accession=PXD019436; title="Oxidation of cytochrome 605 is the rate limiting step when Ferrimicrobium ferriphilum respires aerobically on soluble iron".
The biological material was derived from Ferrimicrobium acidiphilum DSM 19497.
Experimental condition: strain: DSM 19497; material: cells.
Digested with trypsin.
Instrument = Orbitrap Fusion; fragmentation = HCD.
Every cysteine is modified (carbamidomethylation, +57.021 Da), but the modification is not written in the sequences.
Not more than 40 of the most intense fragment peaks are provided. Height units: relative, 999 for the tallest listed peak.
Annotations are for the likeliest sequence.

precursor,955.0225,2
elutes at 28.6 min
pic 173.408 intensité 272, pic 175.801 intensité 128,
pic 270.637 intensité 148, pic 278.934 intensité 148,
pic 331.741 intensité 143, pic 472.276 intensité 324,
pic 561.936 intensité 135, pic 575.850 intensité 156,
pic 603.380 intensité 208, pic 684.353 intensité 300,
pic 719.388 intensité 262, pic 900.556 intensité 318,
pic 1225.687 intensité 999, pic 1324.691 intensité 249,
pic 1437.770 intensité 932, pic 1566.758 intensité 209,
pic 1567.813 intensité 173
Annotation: 603.380 y5; 900.556 y8; 1225.687 y11; 1437.770 y13; 719.388 y13(2+); 472.276 b4; 684.353 b6
Top candidate: TKIEPDPNNPTVLTTIR [90%]
Mods: none
Calculated monoisotopic mass: 1908.0316 Da
Backbone bonds with an ion: 4 of 16
Protein: Sensory transduction protein RegX3 (regX32, A0A0D8FTM8)
Position in protein: 209-225
Taxon: Ferrimicrobium acidiphilum
Neutral mass: 1908.030 Da